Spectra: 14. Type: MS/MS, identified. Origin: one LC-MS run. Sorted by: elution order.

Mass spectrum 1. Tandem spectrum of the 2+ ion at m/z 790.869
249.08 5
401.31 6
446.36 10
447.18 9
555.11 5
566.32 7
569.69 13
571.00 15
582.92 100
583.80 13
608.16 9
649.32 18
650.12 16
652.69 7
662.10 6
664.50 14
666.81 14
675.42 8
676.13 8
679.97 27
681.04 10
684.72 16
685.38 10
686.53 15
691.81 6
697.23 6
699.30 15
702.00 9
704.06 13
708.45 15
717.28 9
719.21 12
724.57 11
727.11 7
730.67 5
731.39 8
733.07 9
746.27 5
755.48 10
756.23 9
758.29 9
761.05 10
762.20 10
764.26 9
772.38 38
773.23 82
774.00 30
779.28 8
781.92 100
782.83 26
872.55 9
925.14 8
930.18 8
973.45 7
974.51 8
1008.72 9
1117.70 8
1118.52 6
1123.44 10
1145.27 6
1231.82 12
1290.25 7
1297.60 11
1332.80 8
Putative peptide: IVAC[+71.0371]DGKNTGSNTTE (high)
Peak identities:
  249.08 y2
  608.16 y6
  649.32 y12^2
  758.29 b7
  781.92 p-18^2
  872.55 b8
  973.45 b9
  1008.72 y10
  1117.70 b11
  1118.52 b11 isotope
  1123.44 y11
  1231.82 b12
  1297.60 y12
  1332.80 b13

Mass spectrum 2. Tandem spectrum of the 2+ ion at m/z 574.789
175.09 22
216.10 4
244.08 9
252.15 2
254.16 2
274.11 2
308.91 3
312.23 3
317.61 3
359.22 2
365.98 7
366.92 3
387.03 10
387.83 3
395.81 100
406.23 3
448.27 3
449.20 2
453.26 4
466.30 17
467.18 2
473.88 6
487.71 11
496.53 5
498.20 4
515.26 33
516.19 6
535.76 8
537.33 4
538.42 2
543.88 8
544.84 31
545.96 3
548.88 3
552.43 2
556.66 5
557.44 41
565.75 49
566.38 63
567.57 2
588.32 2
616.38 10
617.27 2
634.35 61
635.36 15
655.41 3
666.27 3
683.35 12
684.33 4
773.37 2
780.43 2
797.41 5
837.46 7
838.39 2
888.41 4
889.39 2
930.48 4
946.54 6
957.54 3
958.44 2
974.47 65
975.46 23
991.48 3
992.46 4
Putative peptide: GWDRPAPGHR (very high)
Peak identities:
  175.09 y1
  216.10 a2
  244.08 b2
  312.23 y2
  359.22 b3
  395.81 y7^2
  448.27 y4-18
  453.26 y8^2
  466.30 y4
  467.18 y4 isotope
  487.71 b9^2
  498.20 b4-17
  515.26 b4
  516.19 b4 isotope
  537.33 y5
  538.42 y5 isotope
  565.75 p-18^2
  616.38 y6-18
  634.35 y6
  635.36 y6 isotope
  666.27 b6-17
  683.35 b6
  684.33 b6 isotope
  780.43 b7
  837.46 b8
  838.39 b8 isotope
  957.54 b9-17
  958.44 b9-17 isotope
  974.47 b9
  975.46 b9 isotope

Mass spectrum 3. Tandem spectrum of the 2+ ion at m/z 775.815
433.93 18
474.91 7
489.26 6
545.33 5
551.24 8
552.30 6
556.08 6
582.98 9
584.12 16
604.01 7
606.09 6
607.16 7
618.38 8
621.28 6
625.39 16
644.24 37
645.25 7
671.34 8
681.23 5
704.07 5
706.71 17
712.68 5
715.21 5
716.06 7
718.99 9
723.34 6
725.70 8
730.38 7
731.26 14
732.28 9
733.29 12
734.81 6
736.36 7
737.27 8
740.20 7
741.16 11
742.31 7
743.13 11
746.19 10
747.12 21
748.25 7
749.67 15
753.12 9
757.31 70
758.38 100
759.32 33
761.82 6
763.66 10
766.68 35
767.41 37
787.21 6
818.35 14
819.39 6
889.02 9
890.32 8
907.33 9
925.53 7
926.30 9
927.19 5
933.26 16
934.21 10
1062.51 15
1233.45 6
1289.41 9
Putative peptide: SC[+71.0371]NIEDC[+71.0371]PDNNGK (high)
Peak identities:
  489.26 b4
  618.38 b5
  644.24 y6
  715.21 b6-18
  733.29 b6
  766.68 p-18^2
  818.35 y7
  819.39 y7 isotope
  890.32 b7-17
  907.33 b7
  933.26 y8
  934.21 y8 isotope
  1062.51 y9
  1233.45 b10
  1289.41 y11

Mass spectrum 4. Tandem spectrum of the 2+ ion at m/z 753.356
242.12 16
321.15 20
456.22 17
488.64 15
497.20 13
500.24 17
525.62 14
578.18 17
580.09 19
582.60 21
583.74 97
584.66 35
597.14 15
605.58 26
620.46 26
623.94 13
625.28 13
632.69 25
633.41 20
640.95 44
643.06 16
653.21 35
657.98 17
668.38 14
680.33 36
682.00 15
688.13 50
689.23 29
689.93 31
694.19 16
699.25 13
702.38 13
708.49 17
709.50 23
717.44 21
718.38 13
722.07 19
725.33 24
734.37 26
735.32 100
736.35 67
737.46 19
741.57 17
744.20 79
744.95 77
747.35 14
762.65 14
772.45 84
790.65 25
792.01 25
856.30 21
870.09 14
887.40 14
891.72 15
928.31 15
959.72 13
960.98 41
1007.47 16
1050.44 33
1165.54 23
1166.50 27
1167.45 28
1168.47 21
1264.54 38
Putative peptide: IQVDYDGHC[+71.0371]KEK (high)
Peak identities:
  242.12 b2
  456.22 b4
  578.18 y4
  583.74 y9^2
  680.33 b11^2
  734.37 b6
  744.20 p-18^2
  772.45 y6
  887.40 y7
  928.31 b8
  1050.44 y8
  1165.54 y9
  1264.54 y10

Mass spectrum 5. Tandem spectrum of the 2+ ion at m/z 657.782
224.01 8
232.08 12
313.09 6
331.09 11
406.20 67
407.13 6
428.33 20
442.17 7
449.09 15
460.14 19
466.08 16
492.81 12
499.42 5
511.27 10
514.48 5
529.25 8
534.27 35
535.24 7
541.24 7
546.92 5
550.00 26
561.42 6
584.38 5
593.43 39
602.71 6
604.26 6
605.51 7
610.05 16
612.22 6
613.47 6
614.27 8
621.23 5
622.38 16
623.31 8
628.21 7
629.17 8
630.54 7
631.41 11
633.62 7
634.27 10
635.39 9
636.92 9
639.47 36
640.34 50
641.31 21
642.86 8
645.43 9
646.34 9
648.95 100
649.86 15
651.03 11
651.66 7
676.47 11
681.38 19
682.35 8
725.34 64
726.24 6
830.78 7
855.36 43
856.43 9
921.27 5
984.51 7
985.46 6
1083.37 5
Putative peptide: [+42.0106]-SSNEC[+71.0371]FKC[+71.0371]GR (high)
Peak identities:
  232.08 y2
  313.09 b3-18
  331.09 b3
  406.20 y3
  407.13 y3 isotope
  428.33 y6^2
  442.17 b4-18
  460.14 b4
  492.81 y7^2
  534.27 y4
  535.24 y4 isotope
  550.00 y8^2
  593.43 y9^2
  634.27 b5
  648.95 p-18^2
  681.38 y5
  682.35 y5 isotope
  855.36 y6
  856.43 y6 isotope
  984.51 y7
  1083.37 b8

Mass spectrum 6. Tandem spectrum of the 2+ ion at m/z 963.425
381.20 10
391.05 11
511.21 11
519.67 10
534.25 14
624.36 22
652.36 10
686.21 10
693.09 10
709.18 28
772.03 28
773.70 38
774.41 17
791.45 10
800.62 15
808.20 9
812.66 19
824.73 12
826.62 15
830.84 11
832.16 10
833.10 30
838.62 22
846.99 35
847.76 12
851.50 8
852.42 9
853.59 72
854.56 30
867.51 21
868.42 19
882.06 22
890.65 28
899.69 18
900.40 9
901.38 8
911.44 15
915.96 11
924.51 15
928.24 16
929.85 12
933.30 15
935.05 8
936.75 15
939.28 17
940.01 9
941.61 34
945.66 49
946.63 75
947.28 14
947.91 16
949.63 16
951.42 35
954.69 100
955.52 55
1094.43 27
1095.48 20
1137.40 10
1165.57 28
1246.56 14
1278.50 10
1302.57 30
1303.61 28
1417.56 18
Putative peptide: TFREEQC[+71.0371]EAHNEFSK (high)
Peak identities:
  381.20 y3
  534.25 b4
  624.36 y5
  773.70 b12^2
  774.41 b6-17
  791.45 b6
  846.99 b13^2
  954.69 p-18^2
  1094.43 b8
  1095.48 b8 isotope
  1165.57 b9
  1246.56 y10-17
  1302.57 b10
  1303.61 b10 isotope

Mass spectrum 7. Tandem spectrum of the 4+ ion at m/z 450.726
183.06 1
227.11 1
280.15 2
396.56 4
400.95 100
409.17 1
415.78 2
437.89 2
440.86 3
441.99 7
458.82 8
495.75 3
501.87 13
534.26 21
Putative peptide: EAPEEHQVVHQPFPR (high)
Peak identities:
  440.86 y7^2
  458.82 y11^3
  495.75 y12-18^3
  534.26 y13^3

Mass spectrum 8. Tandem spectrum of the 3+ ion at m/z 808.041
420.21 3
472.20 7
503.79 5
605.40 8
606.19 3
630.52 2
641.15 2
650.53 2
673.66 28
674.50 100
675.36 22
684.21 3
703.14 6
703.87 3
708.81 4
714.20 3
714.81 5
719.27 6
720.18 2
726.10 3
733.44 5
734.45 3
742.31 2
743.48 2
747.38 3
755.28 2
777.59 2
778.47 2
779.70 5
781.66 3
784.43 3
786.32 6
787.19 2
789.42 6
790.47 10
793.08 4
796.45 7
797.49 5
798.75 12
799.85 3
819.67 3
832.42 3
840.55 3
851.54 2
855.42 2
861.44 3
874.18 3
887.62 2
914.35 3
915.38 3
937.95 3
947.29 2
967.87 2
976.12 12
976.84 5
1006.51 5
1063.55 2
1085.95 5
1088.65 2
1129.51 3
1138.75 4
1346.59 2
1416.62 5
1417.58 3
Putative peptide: VVDGTPC[+71.0371]SPDSTSVC[+71.0371]VQGQC[+71.0371]VK (high)
Peak identities:
  420.21 y3
  472.20 b5
  605.40 y5
  733.44 y6
  734.45 y6 isotope
  743.48 b7
  832.42 y7
  840.55 y15^2
  937.95 b18^2
  976.12 y17^2
  1006.51 y8
  1129.51 b11
  1416.62 b14
  1417.58 b14 isotope

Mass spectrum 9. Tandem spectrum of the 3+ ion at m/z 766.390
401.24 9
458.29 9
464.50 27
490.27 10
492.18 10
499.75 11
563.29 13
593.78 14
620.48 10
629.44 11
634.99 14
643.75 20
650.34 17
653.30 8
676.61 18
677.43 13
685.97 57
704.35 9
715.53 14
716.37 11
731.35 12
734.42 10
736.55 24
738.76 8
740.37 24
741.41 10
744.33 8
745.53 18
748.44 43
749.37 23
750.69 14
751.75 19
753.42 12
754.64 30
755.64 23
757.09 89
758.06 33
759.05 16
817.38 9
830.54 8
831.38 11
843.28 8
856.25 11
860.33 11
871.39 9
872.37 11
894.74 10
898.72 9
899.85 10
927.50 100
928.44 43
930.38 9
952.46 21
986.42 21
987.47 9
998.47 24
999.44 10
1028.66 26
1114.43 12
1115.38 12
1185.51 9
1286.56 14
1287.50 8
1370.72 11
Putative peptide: IQQESGC[+71.0371]KIQIAPDSGGLPER (high)
Peak identities:
  401.24 y3
  464.50 y9^2 or b8-18^2
  499.75 y10^2
  593.78 b10^2
  620.48 y12^2
  650.34 b11^2
  685.97 b12^2
  715.53 y7
  734.42 b13^2
  817.38 b7
  830.54 y8
  927.50 y9
  928.44 y9 isotope
  998.47 y10
  999.44 y10 isotope
  1028.66 y19^2
  1370.72 b12

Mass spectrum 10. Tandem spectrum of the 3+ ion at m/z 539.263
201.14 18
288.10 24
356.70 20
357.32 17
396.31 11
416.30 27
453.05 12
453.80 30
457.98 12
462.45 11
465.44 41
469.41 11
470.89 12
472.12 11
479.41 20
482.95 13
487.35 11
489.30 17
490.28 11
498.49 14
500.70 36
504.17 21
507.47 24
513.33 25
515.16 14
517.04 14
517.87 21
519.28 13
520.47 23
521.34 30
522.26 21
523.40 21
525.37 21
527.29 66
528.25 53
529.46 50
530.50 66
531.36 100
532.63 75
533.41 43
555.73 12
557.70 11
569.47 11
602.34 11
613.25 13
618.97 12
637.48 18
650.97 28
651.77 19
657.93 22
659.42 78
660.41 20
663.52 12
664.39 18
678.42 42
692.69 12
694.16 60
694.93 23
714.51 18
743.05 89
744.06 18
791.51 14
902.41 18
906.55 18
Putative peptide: MGLGHEQGFGAPC[+71.0371]LK (high)
Peak identities:
  479.41 b9^2
  513.33 y4-18
  531.36 y4
  602.34 y5
  657.93 y12^2
  659.42 y6
  660.41 y6 isotope
  714.51 y13^2
  743.05 y14^2

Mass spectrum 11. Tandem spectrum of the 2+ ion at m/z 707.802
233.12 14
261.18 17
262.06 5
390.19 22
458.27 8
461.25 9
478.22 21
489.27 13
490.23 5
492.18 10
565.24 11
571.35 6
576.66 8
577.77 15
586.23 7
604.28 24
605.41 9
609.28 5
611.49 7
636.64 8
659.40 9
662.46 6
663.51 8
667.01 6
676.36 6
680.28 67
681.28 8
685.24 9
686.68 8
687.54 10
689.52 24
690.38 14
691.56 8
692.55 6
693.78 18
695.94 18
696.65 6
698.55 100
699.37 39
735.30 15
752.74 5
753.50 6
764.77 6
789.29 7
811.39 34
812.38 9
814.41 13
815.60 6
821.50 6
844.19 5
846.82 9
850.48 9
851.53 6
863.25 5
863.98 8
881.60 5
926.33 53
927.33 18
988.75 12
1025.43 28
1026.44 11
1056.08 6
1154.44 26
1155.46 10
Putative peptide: LFEVDMDSC[+71.0371]ER (high)
Peak identities:
  233.12 a2
  261.18 b2
  390.19 b3
  461.25 a4
  478.22 y3
  489.27 b4
  490.23 b4 isotope
  565.24 y4
  577.77 y9^2
  586.23 b5-18
  604.28 b5
  605.41 b5 isotope
  680.28 y5
  681.28 y5 isotope
  698.55 p-18^2
  735.30 b6
  811.39 y6
  812.38 y6 isotope
  850.48 b7
  851.53 b7 isotope
  926.33 y7
  927.33 y7 isotope
  1025.43 y8
  1026.44 y8 isotope
  1154.44 y9
  1155.46 y9 isotope

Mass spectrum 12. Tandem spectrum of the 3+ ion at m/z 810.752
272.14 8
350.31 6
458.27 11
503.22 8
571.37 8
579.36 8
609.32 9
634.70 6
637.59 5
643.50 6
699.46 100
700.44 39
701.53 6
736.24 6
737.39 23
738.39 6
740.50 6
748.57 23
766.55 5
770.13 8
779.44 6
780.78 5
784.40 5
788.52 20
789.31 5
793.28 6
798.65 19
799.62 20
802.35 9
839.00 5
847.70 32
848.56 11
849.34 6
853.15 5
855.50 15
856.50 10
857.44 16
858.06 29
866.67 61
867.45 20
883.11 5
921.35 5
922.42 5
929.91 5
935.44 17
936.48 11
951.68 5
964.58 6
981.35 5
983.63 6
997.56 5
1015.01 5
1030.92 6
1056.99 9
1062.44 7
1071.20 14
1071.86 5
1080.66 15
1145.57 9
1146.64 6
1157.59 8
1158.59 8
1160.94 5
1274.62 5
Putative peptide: KSEYTQPTPIQC[+71.0371]QGVPVALSGR (high)
Peak identities:
  350.31 y7^2
  503.22 y5
  579.36 y11^2
  609.32 b5
  637.59 b11^2
  643.50 y12^2
  699.46 y7
  700.44 y7 isotope
  737.39 b6
  738.39 b6 isotope
  748.57 y14^2
  779.44 b13-18^2
  788.52 b13^2
  798.65 y8
  847.70 y16^2
  855.50 y9
  856.50 y9 isotope
  857.44 b15-18^2
  866.67 b15^2
  935.44 b8
  936.48 b8 isotope
  964.58 b17^2
  983.63 y10
  1056.99 b19^2
  1145.57 b10
  1146.64 b10 isotope
  1157.59 y11

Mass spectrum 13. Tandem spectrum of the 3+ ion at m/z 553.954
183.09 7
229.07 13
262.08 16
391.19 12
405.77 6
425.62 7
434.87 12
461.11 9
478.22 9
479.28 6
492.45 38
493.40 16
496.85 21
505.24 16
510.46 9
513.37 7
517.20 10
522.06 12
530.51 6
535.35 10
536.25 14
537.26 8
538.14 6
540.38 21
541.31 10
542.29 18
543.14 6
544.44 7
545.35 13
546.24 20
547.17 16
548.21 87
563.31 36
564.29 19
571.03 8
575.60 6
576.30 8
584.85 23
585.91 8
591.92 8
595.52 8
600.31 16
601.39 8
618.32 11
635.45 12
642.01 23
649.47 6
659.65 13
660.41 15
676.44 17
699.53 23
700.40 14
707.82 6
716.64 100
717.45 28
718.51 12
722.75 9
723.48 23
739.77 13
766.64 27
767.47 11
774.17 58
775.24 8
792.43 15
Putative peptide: IDLERLQC[+71.0371]LNESR (high)
Peak identities:
  229.07 b2
  262.08 y2
  391.19 y3
  434.87 b7^2
  461.11 y7^2
  505.24 y4
  517.20 y8^2
  522.06 b8^2
  548.21 p-18^3
  595.52 y9^2
  600.31 y5-18
  618.32 y5
  635.45 b10^2
  716.64 y11^2
  774.17 y12^2
  792.43 y6

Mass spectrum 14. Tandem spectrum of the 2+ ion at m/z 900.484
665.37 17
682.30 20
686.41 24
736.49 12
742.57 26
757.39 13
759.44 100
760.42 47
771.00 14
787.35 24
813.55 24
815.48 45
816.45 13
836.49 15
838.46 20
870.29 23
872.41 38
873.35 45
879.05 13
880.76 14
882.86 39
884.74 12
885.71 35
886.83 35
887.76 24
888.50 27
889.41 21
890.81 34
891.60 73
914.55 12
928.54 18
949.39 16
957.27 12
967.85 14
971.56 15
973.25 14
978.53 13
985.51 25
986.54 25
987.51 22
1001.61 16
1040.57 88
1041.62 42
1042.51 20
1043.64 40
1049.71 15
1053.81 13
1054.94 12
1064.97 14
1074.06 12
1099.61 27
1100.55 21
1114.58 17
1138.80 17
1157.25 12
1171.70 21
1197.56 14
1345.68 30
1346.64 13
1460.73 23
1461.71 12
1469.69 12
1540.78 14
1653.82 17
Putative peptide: LLLDC[+71.0371]QDIENQLALK (high)
Peak identities:
  686.41 y6
  757.39 b6
  787.35 y13^2
  815.48 y7
  816.45 y7 isotope
  872.41 b7
  891.60 p-18^2
  928.54 y8
  985.51 b8
  1043.64 y9
  1114.58 b9
  1171.70 y10
  1345.68 y11
  1346.64 y11 isotope
  1460.73 y12
  1461.71 y12 isotope
  1469.69 b12
  1540.78 b13
  1653.82 b14

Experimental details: The sample was prepared from Mus musculus. Purity check of recombinant His-tagged mouse ISM1 (isthmin 1) protein by LC-MS, counting spectra and unique peptides. A single run of the purified protein. Sample details: material: purified recombinant protein (ISM1-His); genotype: recombinant His-tagged Ism1; method: LC-MS, 6220 time-of-flight. Enzyme: trypsin. MS/MS fragmentation: CID. Fragment m/z values are accurate only to about 0.5.